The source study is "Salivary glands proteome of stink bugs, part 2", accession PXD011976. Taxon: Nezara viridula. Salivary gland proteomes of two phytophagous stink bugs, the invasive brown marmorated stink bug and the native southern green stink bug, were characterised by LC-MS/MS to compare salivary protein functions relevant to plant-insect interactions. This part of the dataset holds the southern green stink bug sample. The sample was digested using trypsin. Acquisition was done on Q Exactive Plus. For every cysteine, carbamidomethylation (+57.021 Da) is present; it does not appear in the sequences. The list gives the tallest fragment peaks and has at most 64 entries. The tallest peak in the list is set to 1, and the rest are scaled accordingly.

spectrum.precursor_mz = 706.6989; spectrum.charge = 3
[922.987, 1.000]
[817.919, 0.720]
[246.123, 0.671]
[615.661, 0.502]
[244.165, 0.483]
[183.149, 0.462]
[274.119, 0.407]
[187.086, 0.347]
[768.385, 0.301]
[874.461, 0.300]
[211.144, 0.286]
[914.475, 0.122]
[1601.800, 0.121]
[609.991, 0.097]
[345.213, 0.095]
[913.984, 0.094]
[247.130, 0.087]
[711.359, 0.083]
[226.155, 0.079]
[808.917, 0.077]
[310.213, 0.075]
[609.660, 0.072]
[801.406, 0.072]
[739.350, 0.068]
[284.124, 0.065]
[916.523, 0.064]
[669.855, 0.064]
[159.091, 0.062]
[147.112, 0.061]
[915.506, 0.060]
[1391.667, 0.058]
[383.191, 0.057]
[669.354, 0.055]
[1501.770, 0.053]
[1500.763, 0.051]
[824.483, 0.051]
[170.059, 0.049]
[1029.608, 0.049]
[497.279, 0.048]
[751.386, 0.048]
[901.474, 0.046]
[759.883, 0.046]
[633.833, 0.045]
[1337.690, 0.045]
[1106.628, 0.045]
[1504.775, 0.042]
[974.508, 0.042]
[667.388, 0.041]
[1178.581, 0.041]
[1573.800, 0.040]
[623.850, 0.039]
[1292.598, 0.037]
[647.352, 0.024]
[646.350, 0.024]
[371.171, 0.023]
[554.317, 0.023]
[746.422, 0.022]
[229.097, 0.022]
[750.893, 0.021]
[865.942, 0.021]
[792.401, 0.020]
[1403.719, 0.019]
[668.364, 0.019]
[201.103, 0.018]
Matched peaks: 147.112 is y1 | 244.165 is y2 | 345.213 is y3 | 739.350 is y6 | 1178.581 is y10 | 711.359 is y12++ | 768.385 is y13++ | 817.919 is y14++ | 874.461 is y15++ | 922.987 is y16++ | 615.661 is y16+++ | 274.119 is b2 | 371.171 is b3 | 633.833 is b11++ | 226.155 is y2-H2O | 1403.719 is y12-H2O | 808.917 is y14-H2O++ | 865.942 is y15-NH3++ | 913.984 is y16-H2O++ | 914.475 is y16-NH3++ | 246.123 is a2 | 183.149 is internal-PL-CO | 211.144 is internal-PL | 310.213 is internal-PLV | 667.388 is internal-PLVNSR | 159.091 is Imm-W
Possible peptides:
1. SWPLVNSRPTQICAYTPK, probability 98%
Monoisotopic mass: 2117.0728 Da
Mass error: +1.0 ppm
Intensity explained: 74%
Taxon: Nezara viridula
Measured neutral mass: 2117.075 Da
Residues whose order the peaks leave open: S1-W2, S7-R8, P9-Q11, C13-Y15